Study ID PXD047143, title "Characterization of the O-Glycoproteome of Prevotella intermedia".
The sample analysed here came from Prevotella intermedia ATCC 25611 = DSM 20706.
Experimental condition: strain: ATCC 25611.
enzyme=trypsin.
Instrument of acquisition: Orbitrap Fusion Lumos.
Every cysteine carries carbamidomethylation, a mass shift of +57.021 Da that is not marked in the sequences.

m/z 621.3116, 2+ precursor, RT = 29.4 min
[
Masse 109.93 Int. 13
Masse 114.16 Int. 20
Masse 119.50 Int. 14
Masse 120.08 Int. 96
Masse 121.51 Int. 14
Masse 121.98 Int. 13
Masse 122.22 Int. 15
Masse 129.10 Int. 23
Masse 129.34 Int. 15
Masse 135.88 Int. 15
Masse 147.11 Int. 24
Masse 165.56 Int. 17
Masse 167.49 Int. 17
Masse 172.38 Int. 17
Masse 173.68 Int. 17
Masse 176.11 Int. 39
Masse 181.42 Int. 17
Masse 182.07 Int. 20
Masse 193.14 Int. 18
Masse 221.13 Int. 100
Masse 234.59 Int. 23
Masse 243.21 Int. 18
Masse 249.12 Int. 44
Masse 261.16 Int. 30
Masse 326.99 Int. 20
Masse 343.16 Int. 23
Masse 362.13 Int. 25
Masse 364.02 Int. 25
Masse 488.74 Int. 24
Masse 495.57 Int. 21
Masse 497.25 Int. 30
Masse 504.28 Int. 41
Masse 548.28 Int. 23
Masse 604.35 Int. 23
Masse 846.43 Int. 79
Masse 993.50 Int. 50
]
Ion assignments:
y1+ +K 147.11
y2+ +N 261.16
y4+ +KD 504.28
y7+ +DNL 846.43
y8+ +F 993.50
y8++ 497.25
b2+ +FT 249.12
y1-H2O+ 129.10
y8-NH3++ 488.74
a2+ 221.13
int DNL 343.16
imm(F) 120.08
Interpretation: FTFDNLKDNK (99%)
Molecular formula: C56H84N14O18; Matched intensity: 55%; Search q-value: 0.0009; Precursor neutral mass: 1240.609 Da; Order taken from the database: F1-T2, D4-L6, K7-D8